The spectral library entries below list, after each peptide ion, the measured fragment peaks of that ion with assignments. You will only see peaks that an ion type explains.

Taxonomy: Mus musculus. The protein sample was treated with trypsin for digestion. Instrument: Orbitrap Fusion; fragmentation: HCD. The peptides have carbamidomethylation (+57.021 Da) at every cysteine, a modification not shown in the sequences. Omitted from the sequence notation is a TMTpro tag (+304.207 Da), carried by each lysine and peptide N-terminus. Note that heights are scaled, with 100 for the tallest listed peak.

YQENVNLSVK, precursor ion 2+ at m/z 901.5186
101.071:10 Imm-Q
136.076:7 Imm-Y
244.093:11 int. EN
305.216:28 whole tag
440.286:14 a1
451.322:100 y1
468.280:57 b1
550.390:29 y2
578.330:14 b2-H2O
596.337:28 b2
637.422:61 y3
725.381:29 b3
750.508:31 y4
839.426:63 b4
864.550:33 y5
893.005:23 precursor-NH3(2+)
910.496:26 a5
938.493:39 b5
1052.537:58 b6
1165.623:30 b7
1252.658:31 b8
1334.755:14 y9
1351.723:22 b9
Match probability: 99%

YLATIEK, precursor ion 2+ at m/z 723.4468
136.076:37 Imm-Y
305.215:35 whole tag
433.274:8 y5(2+)
440.285:12 a1
451.322:100 y1
468.280:26 b1
553.371:6 a2
562.356:4 y2-H2O
580.366:11 y2
581.366:20 b2
652.402:11 b3
693.450:6 y3
753.449:12 b4
794.497:7 y4
866.535:5 b5
978.618:9 y6
995.575:6 b6
Match probability: 90%
Other contenders: YIATIEK (10%)

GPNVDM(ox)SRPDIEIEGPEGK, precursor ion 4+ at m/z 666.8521
102.055:12 Imm-E
284.125:12 int. EGP
305.215:22 whole tag
358.718:10 y4-H2O(2+)
362.237:10 b1
367.723:49 y4(2+)
396.234:12 y5(2+)
451.321:80 y1
508.343:100 y2
573.335:7 b3
589.302:9 b8(2+)
619.376:17 y3-H2O
637.383:34 y3
695.343:39 b10(2+)
734.439:27 y4
751.886:13 b11(2+)
770.410:10 b5-NH3
787.433:9 b5
791.459:18 y5
816.407:96 b12(2+)
872.947:18 b13(2+)
937.470:28 b14(2+)
965.980:26 b15(2+)
Match probability: 99%

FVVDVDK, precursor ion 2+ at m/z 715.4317
120.081:6 Imm-F
305.216:27 whole tag
424.289:19 a1
451.322:79 y1
452.285:100 b1
523.358:14 a2
551.354:69 b2
566.349:24 y2
650.422:48 b3
665.418:42 y3
765.449:93 b4
780.448:41 y4
864.514:26 b5
879.515:38 y5
978.583:18 y6
979.548:49 b6
Match probability: 99%

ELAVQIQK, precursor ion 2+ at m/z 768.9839
305.215:18 whole tag
406.264:11 a1
434.258:60 b1
451.321:46 y1
519.347:10 a2
547.344:52 b2
562.357:12 y2-NH3
579.381:50 y2
590.386:16 a3
618.380:100 b3
689.449:10 a4
692.465:43 y3
717.449:58 b4
760.472:10 precursor-NH3(2+)
803.499:13 y4-NH3
820.523:50 y4
845.508:76 b5
919.593:25 y5
930.602:9 a6
958.592:40 b6
990.627:25 y6
1086.650:18 b7
1103.714:22 y7
Match probability: 99%